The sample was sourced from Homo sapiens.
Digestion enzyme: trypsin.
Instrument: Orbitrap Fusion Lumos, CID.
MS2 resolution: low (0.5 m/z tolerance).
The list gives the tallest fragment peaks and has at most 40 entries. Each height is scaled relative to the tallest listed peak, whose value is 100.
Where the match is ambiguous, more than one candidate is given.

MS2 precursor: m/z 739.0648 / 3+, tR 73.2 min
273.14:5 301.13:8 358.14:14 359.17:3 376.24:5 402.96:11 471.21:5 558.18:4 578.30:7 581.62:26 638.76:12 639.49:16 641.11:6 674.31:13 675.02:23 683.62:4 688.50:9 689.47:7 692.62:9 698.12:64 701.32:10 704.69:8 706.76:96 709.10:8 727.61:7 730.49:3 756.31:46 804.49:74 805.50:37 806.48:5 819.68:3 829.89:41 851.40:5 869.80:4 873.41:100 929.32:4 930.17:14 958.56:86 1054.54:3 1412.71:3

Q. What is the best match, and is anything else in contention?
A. NWGLSFYADK[+229.1629]PETTK[+229.1629] (0.99)

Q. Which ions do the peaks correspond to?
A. 273.14 a2, 301.13 b2, 358.14 b3, 376.24 y1, 402.96 y5^2, 471.21 b4, 558.18 b5, 578.30 y3, 581.62 y6^2, 638.76 y7^2, 674.31 y8^2, 688.50 b6-NH3, 701.32 y14^3, 706.76 b10^2, 756.31 y9^2, 804.49 y5, 805.50 y5+i, 819.68 b12^2, 829.89 y10^2, 851.40 b7-NH3, 869.80 b13^2, 873.41 y11^2, 929.32 y12^2, 1054.54 b9

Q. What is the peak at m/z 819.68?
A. The signal at m/z 819.68 is annotated b12^2: the first 12 residues (NWGLSFYADKPE), charge 2+.

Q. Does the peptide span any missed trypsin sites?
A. None were missed.

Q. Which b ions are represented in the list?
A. b2, b3, b4, b5, b9, b10, b12 and b13.

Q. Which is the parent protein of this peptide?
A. Alpha-1-acid glycoprotein 2 (ORM2, P19652), residues 139 to 153.